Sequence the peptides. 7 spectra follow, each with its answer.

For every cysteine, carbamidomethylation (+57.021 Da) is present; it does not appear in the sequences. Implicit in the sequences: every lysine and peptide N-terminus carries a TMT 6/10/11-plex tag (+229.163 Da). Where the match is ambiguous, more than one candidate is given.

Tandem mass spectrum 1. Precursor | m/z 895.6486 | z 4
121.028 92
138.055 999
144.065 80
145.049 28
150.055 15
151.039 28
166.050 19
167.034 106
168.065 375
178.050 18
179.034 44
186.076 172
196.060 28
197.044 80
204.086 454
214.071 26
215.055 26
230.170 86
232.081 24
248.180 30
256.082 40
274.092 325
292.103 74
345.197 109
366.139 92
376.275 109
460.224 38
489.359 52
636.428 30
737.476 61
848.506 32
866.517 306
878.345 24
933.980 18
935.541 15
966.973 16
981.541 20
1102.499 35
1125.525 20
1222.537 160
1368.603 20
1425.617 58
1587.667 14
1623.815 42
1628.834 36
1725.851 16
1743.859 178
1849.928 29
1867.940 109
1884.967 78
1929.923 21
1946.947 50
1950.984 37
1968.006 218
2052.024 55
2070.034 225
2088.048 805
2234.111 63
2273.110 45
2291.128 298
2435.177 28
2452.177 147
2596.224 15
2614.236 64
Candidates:
1. NDRNSSDETFLK carrying about 1695 Da of N-glycan of unsettled composition, taking the precursor as the M+1 isotope peak [90%]
Marked peaks:
376.275	y1
489.359	y2
636.428	y3
737.476	y4
866.517	y5
981.541	y6
848.506	y5-H2O
138.055	HexNAc fragment oxonium
144.065	HexNAc fragment oxonium
168.065	HexNAc-2H2O oxonium
186.076	HexNAc-H2O oxonium
204.086	HexNAc oxonium
274.092	NeuAc-H2O oxonium
292.103	NeuAc oxonium
366.139	HexHexNAc oxonium
2452.177	Y3
2614.236	Y4
230.170	whole tag

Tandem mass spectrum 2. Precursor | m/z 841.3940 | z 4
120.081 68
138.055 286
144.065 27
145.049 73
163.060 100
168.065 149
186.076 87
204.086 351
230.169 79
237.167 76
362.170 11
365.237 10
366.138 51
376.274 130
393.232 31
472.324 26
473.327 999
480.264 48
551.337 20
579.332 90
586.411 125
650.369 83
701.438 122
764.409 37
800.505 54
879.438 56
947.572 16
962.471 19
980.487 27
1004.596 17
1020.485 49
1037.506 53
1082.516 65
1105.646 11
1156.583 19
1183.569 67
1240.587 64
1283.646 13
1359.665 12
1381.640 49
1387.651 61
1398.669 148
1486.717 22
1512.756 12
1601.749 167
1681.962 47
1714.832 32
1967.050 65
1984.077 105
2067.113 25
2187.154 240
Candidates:
1. YSVAN(HexNAc2Hex6)DTGFVDIPK [90%]
Marked peaks:
376.274	y1
473.327	y2
237.167	y2 2+
586.411	y3
701.438	y4
800.505	y5
947.572	y6
1004.596	y7
1105.646	y8
393.232	b1
480.264	b2
579.332	b3
650.369	b4
764.409	b5
879.438	b6
980.487	b7
1037.506	b8
1283.646	b10
1398.669	b11
962.471	b7-H2O
1020.485	b8-NH3
1381.640	b11-NH3
365.237	a1
551.337	a3
138.055	HexNAc fragment oxonium
144.065	HexNAc fragment oxonium
168.065	HexNAc-2H2O oxonium
186.076	HexNAc-H2O oxonium
204.086	HexNAc oxonium
366.138	HexHexNAc oxonium
1984.077	Y0
2187.154	Y1
362.170	int(FVD)
120.081	imm F
230.169	whole tag

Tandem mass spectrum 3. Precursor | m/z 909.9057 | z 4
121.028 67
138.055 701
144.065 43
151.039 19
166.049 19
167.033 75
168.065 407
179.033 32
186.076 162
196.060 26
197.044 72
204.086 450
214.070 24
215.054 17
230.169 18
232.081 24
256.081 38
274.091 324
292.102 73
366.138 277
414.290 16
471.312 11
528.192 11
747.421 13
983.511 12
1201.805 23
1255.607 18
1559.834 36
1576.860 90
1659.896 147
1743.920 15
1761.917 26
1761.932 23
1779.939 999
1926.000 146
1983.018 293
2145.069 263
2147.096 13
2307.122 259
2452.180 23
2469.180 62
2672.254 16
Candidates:
1. ALGFEN(HexNAc4Hex5Fuc1NeuAc1)ATQALGR [90%]
Marked peaks:
414.290	b2
471.312	b3
747.421	b5
138.055	HexNAc fragment oxonium
144.065	HexNAc fragment oxonium
168.065	HexNAc-2H2O oxonium
186.076	HexNAc-H2O oxonium
204.086	HexNAc oxonium
274.091	NeuAc-H2O oxonium
292.102	NeuAc oxonium
366.138	HexHexNAc oxonium
528.192	Hex2HexNAc oxonium
1576.860	Y0
1779.939	Y1
1926.000	Y1+Fuc
1983.018	Y2
2145.069	Y3
2307.122	Y4
2469.180	Y5
230.169	whole tag

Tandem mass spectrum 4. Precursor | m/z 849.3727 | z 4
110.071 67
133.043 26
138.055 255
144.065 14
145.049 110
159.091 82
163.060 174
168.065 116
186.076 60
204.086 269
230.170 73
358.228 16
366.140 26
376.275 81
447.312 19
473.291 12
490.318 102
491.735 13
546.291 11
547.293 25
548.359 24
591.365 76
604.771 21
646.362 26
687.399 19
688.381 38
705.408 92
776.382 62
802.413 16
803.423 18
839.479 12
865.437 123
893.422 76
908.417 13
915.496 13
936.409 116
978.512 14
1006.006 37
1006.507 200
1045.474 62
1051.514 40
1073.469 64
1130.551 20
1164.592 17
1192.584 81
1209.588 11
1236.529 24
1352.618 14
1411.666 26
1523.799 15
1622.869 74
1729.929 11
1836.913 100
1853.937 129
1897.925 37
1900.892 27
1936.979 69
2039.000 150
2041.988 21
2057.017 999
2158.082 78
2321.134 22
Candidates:
1. N(HexNAc2Hex7)VSCLWCNTNK [90%]
Marked peaks:
376.275	y1
490.318	y2
591.365	y3
705.408	y4
865.437	y5
1051.514	y6
1164.592	y7
1411.666	y9
803.423	b5
473.291	y2-NH3
687.399	y4-H2O
688.381	y4-NH3
138.055	HexNAc fragment oxonium
144.065	HexNAc fragment oxonium
168.065	HexNAc-2H2O oxonium
186.076	HexNAc-H2O oxonium
204.086	HexNAc oxonium
366.140	HexHexNAc oxonium
1130.551	Y2 2+
1853.937	Y0
2057.017	Y1
133.043	imm C(cam)
159.091	imm W
230.170	whole tag

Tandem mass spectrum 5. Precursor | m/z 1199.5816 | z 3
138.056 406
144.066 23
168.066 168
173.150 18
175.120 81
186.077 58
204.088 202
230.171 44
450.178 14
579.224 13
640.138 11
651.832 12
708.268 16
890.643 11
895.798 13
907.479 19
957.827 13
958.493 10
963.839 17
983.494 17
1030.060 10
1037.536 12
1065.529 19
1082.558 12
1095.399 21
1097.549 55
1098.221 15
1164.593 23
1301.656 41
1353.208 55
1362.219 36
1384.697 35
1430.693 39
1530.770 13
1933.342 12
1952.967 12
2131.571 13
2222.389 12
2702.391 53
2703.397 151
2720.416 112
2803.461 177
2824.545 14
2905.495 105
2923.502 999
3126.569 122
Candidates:
1. TNSTFVQALVEHVKEECDR plus an N-glycan near 876 Da; its composition is open [90%]
Marked peaks:
175.120	y1
450.178	y3
579.224	y4
708.268	y5
1065.529	y6
1164.593	y7
1301.656	y8
1430.693	y9
138.056	HexNAc fragment oxonium
144.066	HexNAc fragment oxonium
168.066	HexNAc-2H2O oxonium
186.077	HexNAc-H2O oxonium
204.088	HexNAc oxonium
907.479	Y0 3+
2720.416	Y0
2923.502	Y1
3126.569	Y2
230.171	whole tag

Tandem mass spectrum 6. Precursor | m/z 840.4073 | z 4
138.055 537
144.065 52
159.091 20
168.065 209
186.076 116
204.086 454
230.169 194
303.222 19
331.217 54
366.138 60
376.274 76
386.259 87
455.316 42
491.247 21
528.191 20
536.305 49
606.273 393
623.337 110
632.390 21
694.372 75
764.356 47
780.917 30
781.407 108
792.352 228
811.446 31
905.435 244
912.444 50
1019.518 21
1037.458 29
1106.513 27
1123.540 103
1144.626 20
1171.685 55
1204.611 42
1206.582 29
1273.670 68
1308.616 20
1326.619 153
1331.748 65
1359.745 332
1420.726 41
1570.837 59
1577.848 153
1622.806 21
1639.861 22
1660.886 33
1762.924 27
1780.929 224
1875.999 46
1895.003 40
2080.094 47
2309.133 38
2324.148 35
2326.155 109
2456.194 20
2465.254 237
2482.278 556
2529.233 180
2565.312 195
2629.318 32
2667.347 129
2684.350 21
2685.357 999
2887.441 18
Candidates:
1. TCDWLPKPNMSASCK carrying about 876 Da of N-glycan of unsettled composition [90%]
Marked peaks:
376.274	y1
536.305	y2
623.337	y3
694.372	y4
781.407	y5
912.444	y6
1123.540	y8
1577.848	y10
331.217	b1
491.247	b2
606.273	b3
792.352	b4
905.435	b5
1359.745	b7
1570.837	b9
1106.513	y8-NH3
780.917	y10-NH3 2+
303.222	a1
764.356	a4
1331.748	a7
138.055	HexNAc fragment oxonium
144.065	HexNAc fragment oxonium
168.065	HexNAc-2H2O oxonium
186.076	HexNAc-H2O oxonium
204.086	HexNAc oxonium
366.138	HexHexNAc oxonium
528.191	Hex2HexNAc oxonium
2482.278	Y0
2685.357	Y1
455.316	int(PK)
159.091	imm W
230.169	whole tag

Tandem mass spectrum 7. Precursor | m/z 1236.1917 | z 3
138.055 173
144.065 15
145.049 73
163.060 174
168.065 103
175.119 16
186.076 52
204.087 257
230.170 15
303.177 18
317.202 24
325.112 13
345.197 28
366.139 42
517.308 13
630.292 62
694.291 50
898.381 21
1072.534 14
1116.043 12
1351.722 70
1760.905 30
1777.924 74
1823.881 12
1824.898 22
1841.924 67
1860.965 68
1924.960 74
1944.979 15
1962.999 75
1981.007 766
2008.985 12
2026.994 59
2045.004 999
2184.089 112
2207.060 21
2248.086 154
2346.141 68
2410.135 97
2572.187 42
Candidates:
1. DM(ox)SDGFISN(HexNAc2Hex9)LTIQR [90%]
Marked peaks:
175.119	y1
303.177	y2
517.308	y4
345.197	b1
694.291	b4
898.381	b6
630.292	b4-CH4SO
317.202	a1
138.055	HexNAc fragment oxonium
144.065	HexNAc fragment oxonium
168.065	HexNAc-2H2O oxonium
186.076	HexNAc-H2O oxonium
204.087	HexNAc oxonium
366.139	HexHexNAc oxonium
1841.924	Y0
2045.004	Y1
2248.086	Y2
2410.135	Y3
2572.187	Y4
230.170	whole tag

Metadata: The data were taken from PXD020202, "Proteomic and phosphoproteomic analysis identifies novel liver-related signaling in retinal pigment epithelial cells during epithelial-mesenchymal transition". Taxonomy: Homo sapiens. The protein sample was treated with trypsin for digestion. Spectrometer: Q Exactive. Fragment peaks have been charge-reduced to 1+ wherever their charge could be determined.